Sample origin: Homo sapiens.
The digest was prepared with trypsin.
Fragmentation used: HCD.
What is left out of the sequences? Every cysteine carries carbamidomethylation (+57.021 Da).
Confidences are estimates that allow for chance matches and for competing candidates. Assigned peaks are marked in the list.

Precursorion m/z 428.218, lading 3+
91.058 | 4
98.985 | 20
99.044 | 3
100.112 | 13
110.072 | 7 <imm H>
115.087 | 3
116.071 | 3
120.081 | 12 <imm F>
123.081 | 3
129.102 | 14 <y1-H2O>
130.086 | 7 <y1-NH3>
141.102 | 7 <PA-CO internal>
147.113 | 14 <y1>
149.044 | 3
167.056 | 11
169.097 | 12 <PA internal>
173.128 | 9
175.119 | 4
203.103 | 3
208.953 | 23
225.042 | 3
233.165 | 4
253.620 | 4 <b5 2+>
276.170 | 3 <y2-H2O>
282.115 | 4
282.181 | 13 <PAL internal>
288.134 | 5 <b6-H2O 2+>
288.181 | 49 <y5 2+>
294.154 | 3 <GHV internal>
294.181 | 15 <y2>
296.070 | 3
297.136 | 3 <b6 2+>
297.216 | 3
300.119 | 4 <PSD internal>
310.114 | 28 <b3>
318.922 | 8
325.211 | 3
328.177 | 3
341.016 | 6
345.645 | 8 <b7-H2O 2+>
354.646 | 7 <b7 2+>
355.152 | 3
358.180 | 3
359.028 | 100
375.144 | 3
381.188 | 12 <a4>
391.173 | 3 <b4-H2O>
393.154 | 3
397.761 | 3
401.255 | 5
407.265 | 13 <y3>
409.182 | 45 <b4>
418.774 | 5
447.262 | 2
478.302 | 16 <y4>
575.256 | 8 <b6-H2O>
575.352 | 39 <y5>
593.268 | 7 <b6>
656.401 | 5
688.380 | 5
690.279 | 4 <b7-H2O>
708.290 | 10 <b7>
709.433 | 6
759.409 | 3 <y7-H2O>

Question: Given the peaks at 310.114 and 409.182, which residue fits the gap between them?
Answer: The step is 99.068; valine (V) has residue mass 99.068 and matches it.

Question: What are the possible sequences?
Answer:
1. N[Deamidated]GHVPSDPALFK [high]

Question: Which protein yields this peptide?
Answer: Transcription initiation factor TFIID subunit 2 (TAF2, Q6P1X5), residues 864 to 875.

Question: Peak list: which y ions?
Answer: y1, y2, y3, y4 and y5.